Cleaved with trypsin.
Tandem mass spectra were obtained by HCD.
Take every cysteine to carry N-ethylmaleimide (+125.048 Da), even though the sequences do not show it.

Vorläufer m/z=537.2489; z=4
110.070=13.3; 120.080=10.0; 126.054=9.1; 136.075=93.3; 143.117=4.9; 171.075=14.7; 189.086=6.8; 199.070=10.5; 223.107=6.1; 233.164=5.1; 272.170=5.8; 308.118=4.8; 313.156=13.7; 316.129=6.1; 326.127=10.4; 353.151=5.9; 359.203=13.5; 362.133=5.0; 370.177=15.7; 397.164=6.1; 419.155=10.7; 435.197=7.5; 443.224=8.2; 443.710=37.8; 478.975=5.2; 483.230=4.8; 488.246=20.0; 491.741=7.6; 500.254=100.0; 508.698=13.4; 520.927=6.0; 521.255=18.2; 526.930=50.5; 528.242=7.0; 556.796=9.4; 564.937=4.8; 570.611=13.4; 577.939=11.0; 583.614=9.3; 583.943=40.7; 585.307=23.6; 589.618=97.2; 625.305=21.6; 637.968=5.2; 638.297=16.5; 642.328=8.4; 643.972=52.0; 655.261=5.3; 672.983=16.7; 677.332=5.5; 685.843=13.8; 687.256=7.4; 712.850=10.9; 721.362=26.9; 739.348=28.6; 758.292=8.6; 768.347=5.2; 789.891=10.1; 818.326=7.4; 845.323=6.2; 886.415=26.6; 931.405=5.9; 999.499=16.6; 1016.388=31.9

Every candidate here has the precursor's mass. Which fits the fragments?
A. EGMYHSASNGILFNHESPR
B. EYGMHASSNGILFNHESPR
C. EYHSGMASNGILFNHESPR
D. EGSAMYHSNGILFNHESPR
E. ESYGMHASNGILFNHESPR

Choice E, ESYGMHASNGILFNHESPR. Series b and y, matched ions: 17 for A, 16 for B, 17 for C, 16 for D and 22 for E.

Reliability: 0.99
Fragment matches:
* 272.170 = y2
* 359.203 = y3
* 488.246 = y4
* 625.305 = y5
* 313.156 = y5 2+
* 739.348 = y6
* 370.177 = y6 2+
* 886.415 = y7
* 443.710 = y7 2+
* 999.499 = y8
* 500.254 = y8 2+
* 556.796 = y9 2+
* 585.307 = y10 2+
* 642.328 = y11 2+
* 685.843 = y12 2+
* 721.362 = y13 2+
* 789.891 = y14 2+
* 526.930 = y14 3+
* 570.611 = y15 3+
* 589.618 = y16 3+
* 643.972 = y17 3+
* 483.230 = y17 4+
* 672.983 = y18 3+
* 435.197 = y7-NH3 2+
* 491.741 = y8-NH3 2+
* 677.332 = y12-NH3 2+
* 712.850 = y13-NH3 2+
* 199.070 = b2-H2O
* 362.133 = b3-H2O
* 419.155 = b4-H2O
* 687.256 = b6-H2O
* 758.292 = b7-H2O
* 845.323 = b8-H2O
* 1016.388 = b10-H2O
* 508.698 = b10-H2O 2+
* 189.086 = a2
* 326.127 = GMH internal
* 397.164 = GMHA internal
* 110.070 = immonium H
* 120.080 = immonium F
* 136.075 = immonium Y